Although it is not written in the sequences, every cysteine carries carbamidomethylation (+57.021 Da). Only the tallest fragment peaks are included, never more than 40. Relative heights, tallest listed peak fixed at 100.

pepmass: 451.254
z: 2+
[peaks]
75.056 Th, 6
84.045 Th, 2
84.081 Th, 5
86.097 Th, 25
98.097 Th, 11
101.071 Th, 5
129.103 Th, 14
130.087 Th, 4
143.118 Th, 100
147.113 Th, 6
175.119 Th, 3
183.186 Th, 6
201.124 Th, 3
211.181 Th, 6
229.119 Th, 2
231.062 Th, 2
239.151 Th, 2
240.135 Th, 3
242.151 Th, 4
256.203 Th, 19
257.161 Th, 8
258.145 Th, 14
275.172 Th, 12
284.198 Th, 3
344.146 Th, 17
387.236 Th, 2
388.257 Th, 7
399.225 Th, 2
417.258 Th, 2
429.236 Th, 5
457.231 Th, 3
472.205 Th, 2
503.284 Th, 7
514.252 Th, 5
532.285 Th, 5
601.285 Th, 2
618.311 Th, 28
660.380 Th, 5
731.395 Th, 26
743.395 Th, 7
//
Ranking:
#1 (+42.01)-IKN(+0.98)N(+0.98)LQK	99%
Mods: acetylation on the N-terminus, deamidation on N3 and deamidation on N4 | Formula: C39H68N10O14 | Monoisotopic mass: 900.4916 Da | Bond coverage: 5 of 6 | Order not shown by the fragments: I1-K2
Annotation: 147.113 [y1], 275.172 [y2], 388.257 [y3], 503.284 [y4], 618.311 [y5], 284.198 [b2], 399.225 [b3], 514.252 [b4], 129.103 [y1-H2O], 130.087 [y1-NH3], 257.161 [y2-H2O], 258.145 [y2-NH3], 601.285 [y5-NH3], 256.203 [a2], 344.146 [int(N(+0.98)N(+0.98)L)], 472.205 [int(N(+0.98)N(+0.98)LQ)], 84.045 [Q-NH3 immonium], 84.081 [K-NH3 immonium], 86.097 [L/I immonium], 101.071 [Q immonium]

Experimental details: Biological source: Borreliella burgdorferi. Sample details: run type: fraction series; strain: B31-5A4; extract: total proteome, high pH reversed-phase fractionation; fraction: fraction 9.